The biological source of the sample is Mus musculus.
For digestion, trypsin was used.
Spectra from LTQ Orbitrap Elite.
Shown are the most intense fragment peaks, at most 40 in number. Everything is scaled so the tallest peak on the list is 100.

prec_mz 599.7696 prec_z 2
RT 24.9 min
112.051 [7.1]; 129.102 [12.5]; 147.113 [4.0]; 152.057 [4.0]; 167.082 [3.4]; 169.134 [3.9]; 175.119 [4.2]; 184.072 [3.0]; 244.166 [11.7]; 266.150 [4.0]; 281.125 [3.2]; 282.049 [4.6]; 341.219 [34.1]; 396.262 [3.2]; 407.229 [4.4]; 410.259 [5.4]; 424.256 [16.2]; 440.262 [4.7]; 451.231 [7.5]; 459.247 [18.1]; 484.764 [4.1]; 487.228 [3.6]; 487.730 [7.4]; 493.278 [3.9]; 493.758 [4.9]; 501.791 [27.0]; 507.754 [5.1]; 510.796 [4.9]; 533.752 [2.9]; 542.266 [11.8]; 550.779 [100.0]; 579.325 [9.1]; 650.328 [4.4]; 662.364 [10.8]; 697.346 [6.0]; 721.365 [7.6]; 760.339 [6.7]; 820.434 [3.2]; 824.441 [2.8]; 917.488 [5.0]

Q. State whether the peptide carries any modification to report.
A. The answer is yes: phosphorylation on S2 and phosphorylation on T7.

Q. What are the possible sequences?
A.
- NS(ph)PVAKT(ph)PPK | secure

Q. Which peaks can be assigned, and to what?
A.
129.102: y1-H2O
147.113: y1
184.072: b2-H3PO4
244.166: y2
281.125: b3-H3PO4
282.049: b2
341.219: y3
396.262: internal PVAK
410.259: y8-H3PO4++
424.256: y4-H3PO4
451.231: b5-H3PO4
459.247: y8++
493.758: y9-H3PO4++
550.779: prec-H3PO4++
579.325: b6-H3PO4
650.328: y5
721.365: y6
760.339: b7-H3PO4
820.434: y7
917.488: y8

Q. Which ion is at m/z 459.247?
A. Ion: y8++. m/z: 459.247. Corresponds to the last 8 residues (PVAKTPPK), charge 2+.

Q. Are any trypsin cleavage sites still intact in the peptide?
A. The peptide has 1, after K6.